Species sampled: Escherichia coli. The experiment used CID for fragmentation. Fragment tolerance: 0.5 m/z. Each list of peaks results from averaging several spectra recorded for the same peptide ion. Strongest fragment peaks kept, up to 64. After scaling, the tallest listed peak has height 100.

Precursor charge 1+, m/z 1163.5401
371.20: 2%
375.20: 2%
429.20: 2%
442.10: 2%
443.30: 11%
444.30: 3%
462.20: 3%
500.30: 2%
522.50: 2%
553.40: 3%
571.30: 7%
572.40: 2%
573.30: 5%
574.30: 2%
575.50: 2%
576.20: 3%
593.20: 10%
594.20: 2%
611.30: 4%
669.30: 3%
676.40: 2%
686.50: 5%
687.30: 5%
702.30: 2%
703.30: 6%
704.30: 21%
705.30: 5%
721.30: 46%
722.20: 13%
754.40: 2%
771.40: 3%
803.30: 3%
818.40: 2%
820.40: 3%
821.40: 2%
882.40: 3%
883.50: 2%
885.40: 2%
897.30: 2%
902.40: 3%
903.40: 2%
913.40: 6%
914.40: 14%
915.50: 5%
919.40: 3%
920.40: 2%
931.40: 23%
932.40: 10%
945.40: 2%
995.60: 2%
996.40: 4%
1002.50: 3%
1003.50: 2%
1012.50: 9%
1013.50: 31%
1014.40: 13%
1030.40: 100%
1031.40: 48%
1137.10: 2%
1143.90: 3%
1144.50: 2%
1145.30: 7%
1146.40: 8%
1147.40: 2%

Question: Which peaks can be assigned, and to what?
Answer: y4 = 443.30; y4 iso1 = 444.30; b5 = 593.20; b5 iso1 = 594.20; b6-H2O = 703.30; b6-NH3 = 704.30; b6-NH3 iso1 = 705.30; b6 = 721.30; b6 iso1 = 722.20; b8-H2O = 913.40; b8-NH3 = 914.40; b8-NH3 iso1 = 915.50; b8 = 931.40; b8 iso1 = 932.40; b9-H2O = 1012.50; b9-NH3 = 1013.50; b9-NH3 iso1 = 1014.40; b9 = 1030.40; b9 iso1 = 1031.40

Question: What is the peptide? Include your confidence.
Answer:
1. AFNEMQPIVD, 0.99